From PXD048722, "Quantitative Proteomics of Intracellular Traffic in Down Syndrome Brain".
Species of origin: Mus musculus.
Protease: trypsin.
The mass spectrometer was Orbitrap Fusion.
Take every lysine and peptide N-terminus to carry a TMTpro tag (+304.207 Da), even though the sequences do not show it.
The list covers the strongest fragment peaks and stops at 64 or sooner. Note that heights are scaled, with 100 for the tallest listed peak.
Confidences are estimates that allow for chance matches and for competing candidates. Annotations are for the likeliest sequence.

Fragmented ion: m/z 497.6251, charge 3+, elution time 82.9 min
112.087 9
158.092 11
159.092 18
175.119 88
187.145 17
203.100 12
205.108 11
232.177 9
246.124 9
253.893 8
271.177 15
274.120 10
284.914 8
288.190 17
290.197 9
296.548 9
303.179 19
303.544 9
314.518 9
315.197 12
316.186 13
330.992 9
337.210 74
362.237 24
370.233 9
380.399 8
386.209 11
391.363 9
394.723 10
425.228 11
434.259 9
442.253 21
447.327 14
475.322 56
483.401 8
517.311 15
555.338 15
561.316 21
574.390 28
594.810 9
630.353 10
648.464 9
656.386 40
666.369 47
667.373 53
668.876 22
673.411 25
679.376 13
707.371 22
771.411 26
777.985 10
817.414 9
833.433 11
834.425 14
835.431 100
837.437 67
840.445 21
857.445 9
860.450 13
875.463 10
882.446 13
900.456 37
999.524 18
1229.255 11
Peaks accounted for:
112.087  R-NH3 immonium
158.092  y1-NH3
175.119  y1
303.179  y2
337.210  y5²⁺
362.237  b1
386.209  y6-NH3²⁺
394.723  y6²⁺
442.253  y3-NH3
447.327  a2
475.322  b2
555.338  y4-NH3
574.390  b3
656.386  y5-NH3
673.411  y5
771.411  y6-NH3
900.456  y7-NH3
999.524  y8-NH3
Leading candidate: GLVEDTLRQR, very strong
Mods: only the fixed ones; Elemental formula: C57[13C]7H112N18[15N]2O20; Calculated monoisotopic mass: 1489.8537 Da; Precursor mass error: -0.2 ppm; Matched intensity: 41%; Backbone bonds with an ion: 7 of 9; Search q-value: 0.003; Species: Mus musculus; Observed mass: 1489.853 Da; Stretches of unproven order: T6-R8